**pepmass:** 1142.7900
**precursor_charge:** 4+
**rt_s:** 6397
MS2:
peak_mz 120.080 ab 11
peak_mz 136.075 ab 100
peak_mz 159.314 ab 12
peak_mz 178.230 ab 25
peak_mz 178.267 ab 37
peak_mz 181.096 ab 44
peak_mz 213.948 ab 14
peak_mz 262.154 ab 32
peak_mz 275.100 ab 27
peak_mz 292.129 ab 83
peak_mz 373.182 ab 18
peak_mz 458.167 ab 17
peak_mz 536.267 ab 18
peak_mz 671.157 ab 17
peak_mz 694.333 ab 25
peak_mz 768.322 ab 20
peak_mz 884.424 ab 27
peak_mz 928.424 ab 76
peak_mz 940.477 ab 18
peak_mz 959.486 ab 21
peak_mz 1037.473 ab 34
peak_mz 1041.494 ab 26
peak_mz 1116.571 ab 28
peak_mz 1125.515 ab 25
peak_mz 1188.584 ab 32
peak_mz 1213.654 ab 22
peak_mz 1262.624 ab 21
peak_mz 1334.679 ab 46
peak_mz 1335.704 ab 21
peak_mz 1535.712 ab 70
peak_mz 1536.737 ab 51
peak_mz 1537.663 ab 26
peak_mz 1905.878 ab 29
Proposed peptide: YQNSYEPFQYLHTDIFGPVHNLPNSAPSYFISFTDETTK (weak)
Fragment matches:
694.333,y6+
928.424,y8+
1041.494,y9+
1188.584,y10+
1535.712,y13+
292.129,b2+
275.100,b2-NH3+
120.080,immonium F
136.075,immonium Y

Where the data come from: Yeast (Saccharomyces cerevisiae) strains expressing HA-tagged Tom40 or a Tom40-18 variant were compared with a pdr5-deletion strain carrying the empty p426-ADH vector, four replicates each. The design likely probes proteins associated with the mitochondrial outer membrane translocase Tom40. Sample details: organism: Saccharomyces cerevisiae. Proteolysis: trypsin. Fragmentation method: HCD.